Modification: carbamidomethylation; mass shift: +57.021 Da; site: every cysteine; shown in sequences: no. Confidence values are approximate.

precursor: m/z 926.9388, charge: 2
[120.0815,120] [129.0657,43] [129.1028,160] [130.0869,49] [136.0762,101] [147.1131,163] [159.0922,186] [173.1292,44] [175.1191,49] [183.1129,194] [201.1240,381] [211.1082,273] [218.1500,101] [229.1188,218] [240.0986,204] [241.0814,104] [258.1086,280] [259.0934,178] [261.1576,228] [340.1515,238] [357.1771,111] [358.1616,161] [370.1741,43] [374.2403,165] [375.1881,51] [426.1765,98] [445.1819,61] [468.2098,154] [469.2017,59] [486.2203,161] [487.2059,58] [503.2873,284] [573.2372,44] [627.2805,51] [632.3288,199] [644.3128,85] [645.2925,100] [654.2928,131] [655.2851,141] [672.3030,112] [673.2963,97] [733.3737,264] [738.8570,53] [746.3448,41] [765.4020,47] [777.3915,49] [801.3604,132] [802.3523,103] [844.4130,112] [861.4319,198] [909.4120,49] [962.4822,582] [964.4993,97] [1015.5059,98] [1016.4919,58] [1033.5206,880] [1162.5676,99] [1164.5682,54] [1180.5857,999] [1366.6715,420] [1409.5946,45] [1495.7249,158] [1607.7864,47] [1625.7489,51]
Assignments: y1 (147.1131); y2 (261.1576); y3 (374.2403); y4 (503.2873); y5 (632.3288); y6 (733.3737); y7 (861.4319); y8 (962.4822); y9 (1033.5206); y10 (1180.5857); y11 (1366.6715); b2 (229.1188); b3 (358.1616); b4 (486.2203); b5 (672.3030); y1-H2O (129.1028); y1-NH3 (130.0869); y7-NH3 (844.4130); y9-H2O (1015.5059); y9-NH3 (1016.4919); y10-H2O (1162.5676); y12-H2O++ (738.8570); b2-H2O (211.1082); b3-H2O (340.1515); b4-H2O (468.2098); b5-H2O (654.2928); b6-H2O (801.3604); a2 (201.1240); EQ-H2O internal (240.0986); EE-H2O internal (241.0814); EQ internal (258.1086); EE internal (259.0934); VEQ internal (357.1771); immonium F (120.0815); immonium W (159.0922)
Leading candidate: EVEQWFATQTEELNK at M+1
Estimated confidence: 90%
Elemental formula: C82H122N20O29
Monoisotopic mass: 1850.8687 Da
Share of listed intensity explained: 79%
Cleavages seen: 13 of 14
Measured neutral mass: 1851.863 Da (M+1 peak)

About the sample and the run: The analysed material came from Homo sapiens. The protease here was trypsin. Frag. method: HCD.